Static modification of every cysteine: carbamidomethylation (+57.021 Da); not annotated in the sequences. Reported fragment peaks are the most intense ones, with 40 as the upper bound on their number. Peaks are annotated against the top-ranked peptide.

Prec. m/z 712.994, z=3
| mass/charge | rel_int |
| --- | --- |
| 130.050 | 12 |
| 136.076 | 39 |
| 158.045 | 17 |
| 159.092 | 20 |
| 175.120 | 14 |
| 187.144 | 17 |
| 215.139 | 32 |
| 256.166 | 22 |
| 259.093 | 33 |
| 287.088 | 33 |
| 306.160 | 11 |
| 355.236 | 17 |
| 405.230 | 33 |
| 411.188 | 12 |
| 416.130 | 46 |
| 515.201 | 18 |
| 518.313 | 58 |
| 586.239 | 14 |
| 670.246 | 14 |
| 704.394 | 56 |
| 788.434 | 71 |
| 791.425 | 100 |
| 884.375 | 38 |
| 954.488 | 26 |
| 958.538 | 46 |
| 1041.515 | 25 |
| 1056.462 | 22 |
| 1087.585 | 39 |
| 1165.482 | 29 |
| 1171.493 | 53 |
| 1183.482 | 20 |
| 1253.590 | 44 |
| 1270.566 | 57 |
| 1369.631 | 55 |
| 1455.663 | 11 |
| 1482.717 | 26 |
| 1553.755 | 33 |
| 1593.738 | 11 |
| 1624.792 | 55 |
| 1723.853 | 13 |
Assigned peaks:
| m/z | ion |
|---|---|
| 136.076 | Y immonium |
| 159.092 | W immonium |
| 175.120 | y1 |
| 187.144 | a2 |
| 215.139 | b2 |
| 306.160 | y2 |
| 405.230 | y3 |
| 518.313 | y4 |
| 704.394 | y5 |
| 791.425 | y6 |
| 884.375 | b8 |
| 954.488 | y7 |
| 1041.515 | y8 |
| 1165.482 | b11-H2O |
| 1183.482 | b11 |
| 1253.590 | y10 |
| 1455.663 | y12 |
Putative peptide: LTNSEHSDPDSYSWLVMR (prob. 99%)
Mods: none
Chemical formula: C92H137N25O32S
Calculated monoisotopic mass: 2135.9582 Da
Matched intensity: 44%
Neutral mass: 2135.960 Da

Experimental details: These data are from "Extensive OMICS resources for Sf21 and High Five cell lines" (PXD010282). Species listed for the study: Spodoptera frugiperda and Trichoplusia ni. Digestion protease: trypsin. Charge deconvolution was applied to those fragments whose charge was readable.